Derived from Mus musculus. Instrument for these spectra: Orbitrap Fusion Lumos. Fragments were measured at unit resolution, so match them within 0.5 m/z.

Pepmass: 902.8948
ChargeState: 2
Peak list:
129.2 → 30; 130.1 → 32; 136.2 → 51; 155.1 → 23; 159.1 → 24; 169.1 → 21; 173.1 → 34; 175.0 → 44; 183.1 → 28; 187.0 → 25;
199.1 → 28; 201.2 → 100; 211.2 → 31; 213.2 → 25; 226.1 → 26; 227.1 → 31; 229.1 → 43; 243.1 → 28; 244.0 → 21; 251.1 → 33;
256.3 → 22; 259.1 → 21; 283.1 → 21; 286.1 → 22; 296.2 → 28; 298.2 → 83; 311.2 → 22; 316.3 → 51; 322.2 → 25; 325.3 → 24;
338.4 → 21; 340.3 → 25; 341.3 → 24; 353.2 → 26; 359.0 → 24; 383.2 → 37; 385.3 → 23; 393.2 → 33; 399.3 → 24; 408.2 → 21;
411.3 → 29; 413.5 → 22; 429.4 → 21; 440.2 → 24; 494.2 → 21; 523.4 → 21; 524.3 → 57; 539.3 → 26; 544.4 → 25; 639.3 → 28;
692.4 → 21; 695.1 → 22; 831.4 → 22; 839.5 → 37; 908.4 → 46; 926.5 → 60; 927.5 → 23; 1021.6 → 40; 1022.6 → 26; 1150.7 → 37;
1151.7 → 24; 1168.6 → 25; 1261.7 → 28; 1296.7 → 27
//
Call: DLSLQEIS[+79.9663]AEDMAFR
Confidence in the match: 0.65
Lower-ranked matches: DLS[+79.9663]LQEISAEDMAFR (confidence 0.30)
The fragments leave the site open.
Protein match: Ermin (Ermn, Q5EBJ4) | Position in protein: 96-110 | Protein's organism: Mus musculus
Peak labels, taking the likeliest candidate: 175.0 = y1 | 322.2 = y2 | 393.2 = y3 | 524.3 = y4 | 639.3 = y5 | 839.5 = y7 | 229.1 = b2 | 316.3 = b3 | 429.4 = b4 | 908.4 = y8-H3PO4 | 1021.6 = y9-H3PO4 | 1150.7 = y10-H3PO4 | 211.2 = b2-H2O | 298.2 = b3-H2O | 411.3 = b4-H2O | 539.3 = b5-H2O | 201.2 = a2 | 1022.6 = y9-H3PO4 iso1 | 1151.7 = y10-H3PO4 iso1